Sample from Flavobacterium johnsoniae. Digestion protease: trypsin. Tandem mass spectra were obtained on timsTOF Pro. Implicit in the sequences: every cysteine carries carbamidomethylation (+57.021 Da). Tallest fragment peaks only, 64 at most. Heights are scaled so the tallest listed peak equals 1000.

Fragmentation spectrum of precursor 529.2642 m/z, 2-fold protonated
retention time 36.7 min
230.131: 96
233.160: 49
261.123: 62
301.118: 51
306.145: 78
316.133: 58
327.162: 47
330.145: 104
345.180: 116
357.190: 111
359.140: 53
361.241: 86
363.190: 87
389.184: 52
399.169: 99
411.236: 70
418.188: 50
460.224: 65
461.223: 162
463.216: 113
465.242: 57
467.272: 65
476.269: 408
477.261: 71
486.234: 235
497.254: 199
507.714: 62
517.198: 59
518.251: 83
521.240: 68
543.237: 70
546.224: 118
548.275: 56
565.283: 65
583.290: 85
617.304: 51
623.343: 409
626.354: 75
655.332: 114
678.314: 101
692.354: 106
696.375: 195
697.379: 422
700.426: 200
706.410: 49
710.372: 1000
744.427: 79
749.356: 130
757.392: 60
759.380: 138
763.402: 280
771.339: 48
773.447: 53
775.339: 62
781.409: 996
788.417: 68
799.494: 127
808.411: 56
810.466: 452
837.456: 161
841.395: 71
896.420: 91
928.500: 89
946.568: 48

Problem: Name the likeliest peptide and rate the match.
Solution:
#1 EFASFLESK - 99%

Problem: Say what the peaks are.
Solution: y3 = 363.190, y4 = 476.269, y5 = 623.343, y6 = 710.372, y7 = 781.409, y3-H2O = 345.180, y6-H2O = 692.354, y7-H2O = 763.402, b3-H2O = 330.145, int. FAS = 306.145

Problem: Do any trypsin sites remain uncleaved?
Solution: Zero.

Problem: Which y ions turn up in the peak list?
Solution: y3, y4, y5, y6 and y7.

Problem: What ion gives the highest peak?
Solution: Assignment for m/z 710.372: y6, i.e. the last 6 residues (SFLESK), charge 1+.